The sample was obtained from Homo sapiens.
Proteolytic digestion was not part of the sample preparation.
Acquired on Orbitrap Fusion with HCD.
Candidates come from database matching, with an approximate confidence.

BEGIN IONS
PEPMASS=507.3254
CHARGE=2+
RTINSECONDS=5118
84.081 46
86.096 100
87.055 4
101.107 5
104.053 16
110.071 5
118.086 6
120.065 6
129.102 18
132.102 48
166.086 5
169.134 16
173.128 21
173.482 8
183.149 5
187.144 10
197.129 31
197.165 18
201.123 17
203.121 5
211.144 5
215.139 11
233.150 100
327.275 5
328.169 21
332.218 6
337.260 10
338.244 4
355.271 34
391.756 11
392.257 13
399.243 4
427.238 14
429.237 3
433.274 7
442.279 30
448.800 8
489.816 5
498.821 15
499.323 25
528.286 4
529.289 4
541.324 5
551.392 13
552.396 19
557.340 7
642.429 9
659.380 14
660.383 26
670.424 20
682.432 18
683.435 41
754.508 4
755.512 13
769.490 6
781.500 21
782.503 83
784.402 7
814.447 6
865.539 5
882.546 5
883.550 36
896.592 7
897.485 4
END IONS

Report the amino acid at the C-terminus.
L/I, leucine or isoleucine.

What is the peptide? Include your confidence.
KILPVMVTL, probability 99%

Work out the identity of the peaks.
84.081,immonium K-NH3
86.096,immonium L/I
101.107,a1
104.053,immonium M
132.102,y1
215.139,y2-H2O
233.150,y2
327.275,a3
328.169,internal-PVM
332.218,y3
337.260,b3-H2O
338.244,b3-NH3
355.271,b3
427.238,internal-PVMV
528.286,internal-PVMVT
551.392,b5
659.380,y6
682.432,b6
781.500,b7
882.546,b8

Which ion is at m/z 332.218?
For m/z 332.218, the assignment is y3: the last 3 residues (VTL), charge 1+.